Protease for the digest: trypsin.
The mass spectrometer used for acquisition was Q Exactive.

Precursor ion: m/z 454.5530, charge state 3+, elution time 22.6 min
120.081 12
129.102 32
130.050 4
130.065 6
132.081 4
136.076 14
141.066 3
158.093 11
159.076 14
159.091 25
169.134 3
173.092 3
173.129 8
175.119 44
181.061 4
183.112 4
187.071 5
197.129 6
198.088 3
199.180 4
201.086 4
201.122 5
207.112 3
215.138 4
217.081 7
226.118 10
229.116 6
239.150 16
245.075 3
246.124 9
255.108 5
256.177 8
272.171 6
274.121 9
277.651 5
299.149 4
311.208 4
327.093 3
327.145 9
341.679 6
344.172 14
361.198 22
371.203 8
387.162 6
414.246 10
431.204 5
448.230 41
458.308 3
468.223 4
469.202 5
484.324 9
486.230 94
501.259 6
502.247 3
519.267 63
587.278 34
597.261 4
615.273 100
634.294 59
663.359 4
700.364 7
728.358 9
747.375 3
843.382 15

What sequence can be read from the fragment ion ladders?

Precursor m/z = 454.5530, charge = 3+, neutral mass = 1360.637 Da.

y series, read from the C-terminus, beginning at water plus a proton (19.018):
y1 175.119: +156.101 = R
y2 361.198: +186.079 = W
y3 448.230: +87.032 = S
y4 519.267: +71.037 = A
y5 634.294: +115.027 = D
y6 747.375: +113.081 = L/I
Delta (MH+ - last y): 614.27 = an unread stretch

b series, reading in from the N-terminus, initial value a proton (1.007):
b2 256.177: +255.170 = a gap that may be R + V (this step gives no order)
b3 371.203: +115.026 = D
b4 486.230: +115.027 = D
b5 615.273: +129.043 = E
b6 728.358: +113.085 = L/I
b7 843.382: +115.024 = D

These singly charged ions give only part of the sequence: <gap 255.170>DDELDASWR. Any L could be I.

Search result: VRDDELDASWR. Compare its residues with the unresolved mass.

255.170 Da is VR, whose residues add up to 255.170.
Peptide mass: 1360.637 Da (calculated).

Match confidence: very high, 99%
Peaks accounted for: 175.119 [y1], 361.198 [y2], 448.230 [y3], 519.267 [y4], 634.294 [y5], 747.375 [y6], 256.177 [b2], 371.203 [b3], 486.230 [b4], 615.273 [b5], 728.358 [b6], 843.382 [b7], 158.093 [y1-NH3], 344.172 [y2-NH3], 431.204 [y3-NH3], 501.259 [y4-H2O], 239.150 [b2-NH3], 120.081 [b2-NH3²⁺], 468.223 [b4-H2O], 469.202 [b4-NH3], 597.261 [b5-H2O], 587.278 [a5], 700.364 [a6], 141.066 [int AS-H2O], 159.076 [int AS], 187.071 [int DA], 201.122 [int LD-CO], 217.081 [int DE-CO], 229.116 [int LD], 245.075 [int DE], 387.162 [int RDD], 159.091 [imm W]